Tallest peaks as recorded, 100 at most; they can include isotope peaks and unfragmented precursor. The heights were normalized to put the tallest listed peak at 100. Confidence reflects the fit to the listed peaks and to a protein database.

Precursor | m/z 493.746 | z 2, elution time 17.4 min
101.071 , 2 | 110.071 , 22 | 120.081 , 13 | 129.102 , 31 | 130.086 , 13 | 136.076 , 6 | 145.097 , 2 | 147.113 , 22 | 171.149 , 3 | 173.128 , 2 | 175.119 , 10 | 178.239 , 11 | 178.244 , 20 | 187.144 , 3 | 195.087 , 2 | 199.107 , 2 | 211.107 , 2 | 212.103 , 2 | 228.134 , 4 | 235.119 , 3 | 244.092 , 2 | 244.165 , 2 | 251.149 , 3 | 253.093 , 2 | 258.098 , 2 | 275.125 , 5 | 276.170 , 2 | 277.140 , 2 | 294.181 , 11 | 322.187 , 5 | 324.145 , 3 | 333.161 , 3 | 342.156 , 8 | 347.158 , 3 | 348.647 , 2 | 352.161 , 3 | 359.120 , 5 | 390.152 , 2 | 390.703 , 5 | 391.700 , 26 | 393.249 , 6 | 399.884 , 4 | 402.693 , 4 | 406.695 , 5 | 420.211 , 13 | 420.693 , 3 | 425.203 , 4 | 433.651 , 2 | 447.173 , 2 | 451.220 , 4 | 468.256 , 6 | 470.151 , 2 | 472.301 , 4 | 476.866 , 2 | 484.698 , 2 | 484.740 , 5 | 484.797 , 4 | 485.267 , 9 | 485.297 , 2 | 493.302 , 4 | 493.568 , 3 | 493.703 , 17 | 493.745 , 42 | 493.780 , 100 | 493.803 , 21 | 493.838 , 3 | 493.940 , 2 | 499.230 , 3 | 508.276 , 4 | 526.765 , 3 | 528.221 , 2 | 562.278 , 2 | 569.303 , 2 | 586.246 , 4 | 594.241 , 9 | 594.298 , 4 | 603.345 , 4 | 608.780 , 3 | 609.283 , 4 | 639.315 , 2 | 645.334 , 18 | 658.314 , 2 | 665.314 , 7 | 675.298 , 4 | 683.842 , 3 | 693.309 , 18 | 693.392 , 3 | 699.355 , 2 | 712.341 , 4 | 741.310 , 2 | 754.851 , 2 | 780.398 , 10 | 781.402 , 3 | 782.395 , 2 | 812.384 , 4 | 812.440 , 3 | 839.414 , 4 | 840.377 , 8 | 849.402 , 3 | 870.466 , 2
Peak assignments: y1 +K 147.113 | y2 +F 294.181 | y3 +V 393.249 | y4 +D 508.276 | y5 +H 645.334 | y6 +H 782.395 | y6++ 391.700 | y7 +G 839.414 | y7++ 420.211 | b3 +FGH 342.156 | b5 +HD 594.241 | b6 +V 693.309 | b6++ 347.158 | b7 +F 840.377 | b7++ 420.693 | y1-H2O 129.102 | y1-NH3 130.086 | y2-H2O 276.170 | b3-H2O 324.145 | b6-H2O 675.298 | a6 665.314 | a7 812.384 | prec-H2O++ 484.740 | prec++ 493.745 | internal GH 195.087 | internal HD 253.093 | internal HH 275.125 | internal HDV 352.161 | internal HHD 390.152 | internal GHHD 447.173 | internal HDVF 499.230 | immonium H 110.071 | immonium F 120.081
Peptide call: FGHHDVFK (prob. 0.99)
Formula: C47H63N13O11; Backbone bonds with an ion: 7 of 7; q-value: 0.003; From protein: Glutaminase kidney isoform, mitochondrial (GLS, O94925); Position in protein: 630-637; Organism: Homo sapiens; Precursor neutral mass: 985.477 Da; Order taken from the database: none

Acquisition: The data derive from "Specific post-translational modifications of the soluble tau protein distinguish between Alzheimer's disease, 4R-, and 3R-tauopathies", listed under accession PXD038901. The sample was sourced from Homo sapiens. The sample: material: post mortem brain cortex. Digestion was done with trypsin. Mass spectrometer Orbitrap Fusion Lumos, fragmentation HCD.